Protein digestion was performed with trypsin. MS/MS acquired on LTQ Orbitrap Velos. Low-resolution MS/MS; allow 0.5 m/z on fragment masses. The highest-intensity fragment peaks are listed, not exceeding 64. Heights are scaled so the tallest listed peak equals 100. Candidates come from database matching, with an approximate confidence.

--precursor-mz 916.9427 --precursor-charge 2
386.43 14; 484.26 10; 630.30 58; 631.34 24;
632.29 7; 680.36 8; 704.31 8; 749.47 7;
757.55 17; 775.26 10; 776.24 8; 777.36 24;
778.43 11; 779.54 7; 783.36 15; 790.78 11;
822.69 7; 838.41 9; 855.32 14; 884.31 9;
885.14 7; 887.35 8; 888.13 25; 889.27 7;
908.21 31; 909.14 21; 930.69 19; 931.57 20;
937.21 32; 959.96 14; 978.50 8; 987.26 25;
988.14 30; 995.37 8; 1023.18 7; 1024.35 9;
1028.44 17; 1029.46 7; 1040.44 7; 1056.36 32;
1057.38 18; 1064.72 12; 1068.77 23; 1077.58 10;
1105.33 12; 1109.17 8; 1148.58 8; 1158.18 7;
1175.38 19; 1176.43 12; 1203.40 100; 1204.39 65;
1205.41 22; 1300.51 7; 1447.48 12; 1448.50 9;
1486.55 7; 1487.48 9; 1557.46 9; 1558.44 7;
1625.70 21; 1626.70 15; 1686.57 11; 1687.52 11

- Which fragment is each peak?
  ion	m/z
y5+	630.30
y6+	777.36
y8+	995.37
y12+	1447.48
b5+	680.36
b7+	838.41
b9+	1056.36
b10+	1203.40
b12+	1486.55
b13+	1557.46
b14+	1686.57
y8-NH3+	978.50
b6-H2O+	749.47
a9+	1028.44
p-H2O++	908.21
y5+ M+1	631.34
y6+ M+1	778.43
b9+ M+1	1057.38
b10+ M+1	1204.39
y12+ M+1	1448.50
b13+ M+1	1558.44
b14+ M+1	1687.52

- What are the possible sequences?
  RNDFFSAAFFPWAEK (prob. 99%)

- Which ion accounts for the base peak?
  For m/z 1203.40, the assignment is b10+: the first 10 residues (RNDFFSAAFF), charge 1+.

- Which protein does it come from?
  Vitellogenin (V9HZ14), residues 1355 to 1369; number of other genes with the same peptide: 4.

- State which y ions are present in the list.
  y5, y6, y8 and y12.

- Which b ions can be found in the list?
  b5, b7, b9, b10, b12, b13 and b14.